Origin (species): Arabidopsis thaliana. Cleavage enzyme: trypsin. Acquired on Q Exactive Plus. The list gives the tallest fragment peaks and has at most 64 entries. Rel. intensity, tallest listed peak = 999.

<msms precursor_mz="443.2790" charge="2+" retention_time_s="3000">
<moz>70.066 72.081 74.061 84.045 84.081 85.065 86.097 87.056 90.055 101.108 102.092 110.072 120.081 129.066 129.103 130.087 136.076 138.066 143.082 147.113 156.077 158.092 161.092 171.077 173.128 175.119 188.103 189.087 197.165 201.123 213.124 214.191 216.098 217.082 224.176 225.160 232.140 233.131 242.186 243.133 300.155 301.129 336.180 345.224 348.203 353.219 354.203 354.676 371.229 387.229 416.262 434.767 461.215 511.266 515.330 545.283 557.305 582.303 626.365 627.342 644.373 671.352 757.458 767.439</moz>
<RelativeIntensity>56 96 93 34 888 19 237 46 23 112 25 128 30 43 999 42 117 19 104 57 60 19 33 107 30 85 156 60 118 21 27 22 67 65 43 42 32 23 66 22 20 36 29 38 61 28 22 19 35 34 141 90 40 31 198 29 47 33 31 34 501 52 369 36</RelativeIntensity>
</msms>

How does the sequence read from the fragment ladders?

The precursor at m/z 443.2790, charge 2+, has a neutral mass of 884.543 Da.

Here is the y series, read from the C-terminus and starting from water plus a proton (19.018):
y1 175.119: +156.101 = R
y2 232.140: +57.021 = G
y3 345.224: +113.084 = L/I
y4 416.262: +71.038 = A
y5 515.330: +99.068 = V
y6 644.373: +129.043 = E
y7 757.458: +113.085 = L/I
The last y ion falls 128.09 short of MH+, which corresponds to K

In the b series, reading runs from the N-terminus and begins at a proton (1.007):
b2 242.186: +241.179 = a gap that may be K + L/I (this step gives no order)
b3 371.229: +129.043 = E

This spectrum was matched to KLEVALGR, which has a computed mass of 884.544 Da. The steps do not tell L from I, so the letters chosen there are not shown by the ladders.

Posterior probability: 99%
Annotated peaks: y1 175.119 | y2 232.140 | y3 345.224 | y4 416.262 | y5 515.330 | y6 644.373 | y7 757.458 | b2 242.186 | b3 371.229 | y1-NH3 158.092 | y6-H2O 626.365 | y6-NH3 627.342 | b2-H2O 224.176 | b2-NH3 225.160 | b3-H2O 353.219 | b3-NH3 354.203 | a1 101.108 | a2 214.191 | p-NH3²⁺ 434.767 | internal-EVA 300.155 | immonium V 72.081 | immonium E-H2O 84.045 | immonium K-NH3 84.081 | immonium L/I 86.097